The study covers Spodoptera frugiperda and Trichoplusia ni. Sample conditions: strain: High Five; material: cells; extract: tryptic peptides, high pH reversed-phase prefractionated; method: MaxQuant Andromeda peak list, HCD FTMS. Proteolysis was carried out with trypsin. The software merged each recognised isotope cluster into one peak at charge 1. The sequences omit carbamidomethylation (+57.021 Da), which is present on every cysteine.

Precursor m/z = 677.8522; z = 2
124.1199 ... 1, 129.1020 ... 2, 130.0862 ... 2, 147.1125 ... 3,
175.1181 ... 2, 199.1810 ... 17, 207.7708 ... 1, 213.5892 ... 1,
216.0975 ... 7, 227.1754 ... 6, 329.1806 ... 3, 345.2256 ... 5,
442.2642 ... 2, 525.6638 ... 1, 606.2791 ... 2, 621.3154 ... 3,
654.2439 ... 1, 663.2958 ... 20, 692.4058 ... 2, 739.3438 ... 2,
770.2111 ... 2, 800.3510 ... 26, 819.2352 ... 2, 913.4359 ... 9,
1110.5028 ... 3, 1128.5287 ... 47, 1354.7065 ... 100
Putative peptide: IISQLHGSENEK
Probability: 99%
Elemental formula: C57H95N17O21
Monoisotopic mass: 1353.6888 Da
Precursor error: +0.7 ppm
Matched intensity: 56%
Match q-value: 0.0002
Peak assignments:
147.1125  y1
606.2791  y5
663.2958  y6
800.3510  y7
913.4359  y8
1128.5287  y10
621.3154  y11 2+
227.1754  b2
442.2642  b4
692.4058  b6
129.1020  y1-H2O
130.0862  y1-NH3
1110.5028  y10-H2O
199.1810  a2
216.0975  SQ internal
329.1806  ISQ internal